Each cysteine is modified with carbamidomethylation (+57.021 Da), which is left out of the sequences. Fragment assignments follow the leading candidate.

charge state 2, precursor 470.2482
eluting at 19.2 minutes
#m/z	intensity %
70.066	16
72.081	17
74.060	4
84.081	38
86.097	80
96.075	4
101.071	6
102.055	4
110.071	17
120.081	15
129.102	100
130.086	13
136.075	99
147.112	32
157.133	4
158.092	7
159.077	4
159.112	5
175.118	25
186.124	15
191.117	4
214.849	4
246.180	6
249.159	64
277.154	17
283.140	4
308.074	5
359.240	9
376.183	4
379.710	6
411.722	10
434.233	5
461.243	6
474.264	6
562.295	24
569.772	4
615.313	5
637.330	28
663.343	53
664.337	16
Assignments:
- imm(T), 74.060
- imm(L/I), 86.097
- imm(Y), 136.075
- y1-NH3, 158.092
- int. TG, 159.077
- y1, 175.118
- a2, 249.159
- b2, 277.154
- y8-H2O(2+), 379.710
- y4, 434.233
- prec-H2O(2+), 461.243
- y6, 562.295
- y7, 663.343
Potential peptides:
- YLTGASTAR 0.95
Mass error: -0.3 ppm
Intensity explained: 50%
Bond coverage: 4 of 8
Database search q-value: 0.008
Protein match: Thioredoxin domain-containing protein (100121961, A0A7M7G6W8)

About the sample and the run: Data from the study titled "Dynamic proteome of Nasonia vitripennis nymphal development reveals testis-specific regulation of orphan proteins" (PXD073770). The sample derives from Nasonia vitripennis. Proteolytic enzyme: trypsin. These spectra were measured on Q Exactive HF.